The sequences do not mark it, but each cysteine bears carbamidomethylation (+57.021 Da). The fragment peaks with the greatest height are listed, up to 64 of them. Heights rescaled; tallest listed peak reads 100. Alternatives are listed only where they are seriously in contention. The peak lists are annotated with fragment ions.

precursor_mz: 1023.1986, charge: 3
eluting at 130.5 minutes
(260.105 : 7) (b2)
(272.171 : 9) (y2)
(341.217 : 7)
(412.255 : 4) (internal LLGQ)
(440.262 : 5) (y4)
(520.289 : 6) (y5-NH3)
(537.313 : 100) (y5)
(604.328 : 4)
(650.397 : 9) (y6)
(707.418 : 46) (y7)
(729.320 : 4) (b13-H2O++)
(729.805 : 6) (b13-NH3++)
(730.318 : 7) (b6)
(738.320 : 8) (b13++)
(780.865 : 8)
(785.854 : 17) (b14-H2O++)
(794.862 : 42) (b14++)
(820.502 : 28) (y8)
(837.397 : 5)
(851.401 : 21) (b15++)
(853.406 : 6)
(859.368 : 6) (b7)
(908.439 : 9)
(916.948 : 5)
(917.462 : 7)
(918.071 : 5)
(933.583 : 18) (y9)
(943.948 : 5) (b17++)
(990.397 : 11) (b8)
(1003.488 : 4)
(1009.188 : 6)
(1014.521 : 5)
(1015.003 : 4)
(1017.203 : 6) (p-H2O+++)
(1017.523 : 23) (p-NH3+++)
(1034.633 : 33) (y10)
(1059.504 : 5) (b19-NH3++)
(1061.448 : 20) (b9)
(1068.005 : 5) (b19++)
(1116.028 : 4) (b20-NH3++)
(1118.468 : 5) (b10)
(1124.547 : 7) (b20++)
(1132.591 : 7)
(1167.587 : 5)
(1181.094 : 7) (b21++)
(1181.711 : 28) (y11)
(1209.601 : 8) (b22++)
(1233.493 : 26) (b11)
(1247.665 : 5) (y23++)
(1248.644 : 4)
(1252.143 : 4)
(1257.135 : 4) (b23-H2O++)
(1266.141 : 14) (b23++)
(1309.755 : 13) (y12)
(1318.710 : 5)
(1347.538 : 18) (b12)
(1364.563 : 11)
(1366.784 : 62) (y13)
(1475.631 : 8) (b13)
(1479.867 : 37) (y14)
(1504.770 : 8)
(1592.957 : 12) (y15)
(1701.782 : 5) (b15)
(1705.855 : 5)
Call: VCQGEREMAGDNKLLGQFTLIGIPPAPR, high
Backbone bonds with an ion: 22 of 27
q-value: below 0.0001
Measured neutral mass: 3066.574 Da

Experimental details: The study covers Homo sapiens and Mus musculus. The protease used was trypsin. Spectrometer: Q Exactive.